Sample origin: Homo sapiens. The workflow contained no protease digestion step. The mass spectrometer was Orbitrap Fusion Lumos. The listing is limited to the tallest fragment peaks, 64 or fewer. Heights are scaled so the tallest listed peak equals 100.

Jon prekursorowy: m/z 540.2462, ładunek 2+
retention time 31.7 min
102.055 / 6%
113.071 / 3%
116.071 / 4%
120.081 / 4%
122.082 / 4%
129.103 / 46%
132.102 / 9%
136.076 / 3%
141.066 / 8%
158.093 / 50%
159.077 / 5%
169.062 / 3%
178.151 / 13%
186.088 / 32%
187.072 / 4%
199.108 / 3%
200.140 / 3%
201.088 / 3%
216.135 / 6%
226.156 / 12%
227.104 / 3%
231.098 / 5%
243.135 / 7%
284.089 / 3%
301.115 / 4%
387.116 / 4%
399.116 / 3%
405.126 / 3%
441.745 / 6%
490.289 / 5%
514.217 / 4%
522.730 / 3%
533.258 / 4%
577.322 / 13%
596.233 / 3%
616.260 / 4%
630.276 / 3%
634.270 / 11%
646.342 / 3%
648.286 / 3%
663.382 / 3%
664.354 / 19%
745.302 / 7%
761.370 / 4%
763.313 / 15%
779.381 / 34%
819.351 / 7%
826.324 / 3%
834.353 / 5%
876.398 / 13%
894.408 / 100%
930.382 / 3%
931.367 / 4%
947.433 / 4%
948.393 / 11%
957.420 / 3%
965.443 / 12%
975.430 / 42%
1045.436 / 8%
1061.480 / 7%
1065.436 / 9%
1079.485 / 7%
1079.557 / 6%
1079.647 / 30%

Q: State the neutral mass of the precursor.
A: Using (m/z − 1.00728) × 2, the mass is 1078.478 Da.

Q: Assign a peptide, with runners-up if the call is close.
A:
1) NADDSSKTEL	0.99

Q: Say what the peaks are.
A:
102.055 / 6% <Imm-E>
113.071 / 3% <?>
116.071 / 4% <?>
120.081 / 4% <?>
122.082 / 4% <?>
129.103 / 46% <?>
132.102 / 9% <y1>
136.076 / 3% <?>
141.066 / 8% <?>
158.093 / 50% <a2>
159.077 / 5% <int AD-CO>
169.062 / 3% <b2-NH3>
178.151 / 13% <?>
186.088 / 32% <b2>
187.072 / 4% <int AD>
199.108 / 3% <?>
200.140 / 3% <?>
201.088 / 3% <?>
216.135 / 6% <int SK>
226.156 / 12% <?>
227.104 / 3% <?>
231.098 / 5% <int TE>
243.135 / 7% <y2-H2O>
284.089 / 3% <b3-NH3>
301.115 / 4% <b3>
387.116 / 4% <?>
399.116 / 3% <b4-NH3>
405.126 / 3% <int DDSS>
441.745 / 6% <?>
490.289 / 5% <y4>
514.217 / 4% <?>
522.730 / 3% <?>
533.258 / 4% <?>
577.322 / 13% <y5>
596.233 / 3% <?>
616.260 / 4% <?>
630.276 / 3% <?>
634.270 / 11% <?>
646.342 / 3% <y6-H2O>
648.286 / 3% <?>
663.382 / 3% <?>
664.354 / 19% <y6>
745.302 / 7% <?>
761.370 / 4% <y7-H2O>
763.313 / 15% <?>
779.381 / 34% <y7>
819.351 / 7% <b8>
826.324 / 3% <?>
834.353 / 5% <?>
876.398 / 13% <y8-H2O>
894.408 / 100% <y8>
930.382 / 3% <b9-H2O>
931.367 / 4% <b9-NH3>
947.433 / 4% <y9-H2O>
948.393 / 11% <b9>
957.420 / 3% <?>
965.443 / 12% <y9>
975.430 / 42% <?>
1045.436 / 8% <?>
1061.480 / 7% <?>
1065.436 / 9% <?>
1079.485 / 7% <p>
1079.557 / 6% <?>
1079.647 / 30% <?>

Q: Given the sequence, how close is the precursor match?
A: Error 0.0 ppm vs. calculated m/z 540.2462.